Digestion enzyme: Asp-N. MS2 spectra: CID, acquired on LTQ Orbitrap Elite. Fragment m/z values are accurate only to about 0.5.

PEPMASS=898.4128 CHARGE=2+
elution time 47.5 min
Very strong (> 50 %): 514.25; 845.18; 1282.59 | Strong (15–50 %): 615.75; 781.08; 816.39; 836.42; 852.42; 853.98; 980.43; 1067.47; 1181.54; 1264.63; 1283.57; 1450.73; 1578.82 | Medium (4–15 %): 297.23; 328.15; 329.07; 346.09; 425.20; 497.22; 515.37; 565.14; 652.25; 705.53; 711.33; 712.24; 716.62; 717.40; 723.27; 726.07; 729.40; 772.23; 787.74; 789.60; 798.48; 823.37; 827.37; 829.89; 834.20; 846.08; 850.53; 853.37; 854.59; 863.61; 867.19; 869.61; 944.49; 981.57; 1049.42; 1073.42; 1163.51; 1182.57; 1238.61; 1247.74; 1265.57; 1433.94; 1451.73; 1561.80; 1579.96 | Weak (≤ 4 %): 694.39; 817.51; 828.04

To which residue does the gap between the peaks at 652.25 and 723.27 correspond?
Measured gap 71.02 versus residue mass 71.04: a match to alanine (A).

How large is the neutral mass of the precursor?
It comes to 1794.811 Da, via (m/z − 1.00728) × 2.

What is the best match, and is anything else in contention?
1. DAAVHASAEQSNTPAQQA [99%]

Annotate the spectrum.
1282.59: b13, 514.25: y5, 853.98: b17^2+, 980.43: b10, 1283.57: b13 iso1, 852.42: b9, 1264.63: b13-H2O, 1181.54: b12, 1578.82: b16, 781.08: b16-H2O^2+, 1067.47: b11, 1450.73: b15, 816.39: y8, 723.27: b8, 1182.57: b12 iso1, 944.49: y9, 515.37: y5 iso1, 853.37: b9 iso1, 1579.96: b16 iso1, 497.22: y5-NH3, 981.57: b10 iso1, 1073.42: y10, 798.48: y8-H2O, 652.25: b7, 1163.51: b12-H2O, 1561.80: b16-NH3, 346.09: y3, 1451.73: b15 iso1, 1049.42: b11-H2O, 328.15: y3-H2O, 729.40: y7, 817.51: y8 iso1

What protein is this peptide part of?
Single-stranded TG1-3 DNA-binding protein (tcg1, Q9HEQ9), residues 25 to 42.